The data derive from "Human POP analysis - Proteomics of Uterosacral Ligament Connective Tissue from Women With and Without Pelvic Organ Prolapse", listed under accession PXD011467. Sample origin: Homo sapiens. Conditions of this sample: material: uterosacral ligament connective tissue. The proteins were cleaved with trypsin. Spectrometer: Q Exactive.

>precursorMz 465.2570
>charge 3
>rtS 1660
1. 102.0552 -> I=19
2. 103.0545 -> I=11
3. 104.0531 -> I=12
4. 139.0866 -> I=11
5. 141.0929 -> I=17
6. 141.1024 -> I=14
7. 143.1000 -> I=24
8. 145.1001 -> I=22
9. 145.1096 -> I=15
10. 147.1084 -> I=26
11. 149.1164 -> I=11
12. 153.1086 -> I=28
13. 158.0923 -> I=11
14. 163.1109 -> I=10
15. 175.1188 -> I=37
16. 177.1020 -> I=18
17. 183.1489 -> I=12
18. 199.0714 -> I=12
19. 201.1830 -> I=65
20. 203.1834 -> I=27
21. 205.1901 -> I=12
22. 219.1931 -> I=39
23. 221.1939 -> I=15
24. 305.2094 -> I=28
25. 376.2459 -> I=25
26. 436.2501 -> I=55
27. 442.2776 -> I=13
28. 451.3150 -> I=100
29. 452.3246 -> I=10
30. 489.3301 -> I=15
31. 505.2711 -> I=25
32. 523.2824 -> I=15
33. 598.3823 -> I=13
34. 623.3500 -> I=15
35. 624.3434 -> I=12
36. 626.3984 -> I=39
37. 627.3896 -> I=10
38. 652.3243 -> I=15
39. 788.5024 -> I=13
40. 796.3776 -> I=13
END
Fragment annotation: 451.32 is y1 | 598.38 is y2 | 436.25 is b1 | 523.28 is b2 | 652.32 is b3 | 796.38 is b5 | 505.27 is b2-18 | 102.06 is imm. E | 104.05 is imm. M | 305.21 is cleaved tag
Matches:
1. [+304.2054]-MSESGFK[+304.2054] [very strong]
Modifications: an iTRAQ 8-plex tag on the N-terminus and an iTRAQ 8-plex tag on K7
Monoisotopic mass: 1392.7533 Da
Precursor error: -2.9 ppm
Bond coverage: 5 of 6
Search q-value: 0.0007
Protein match: Fibronectin (FN1, P02751)
Residues the ladder does not order: S4-G5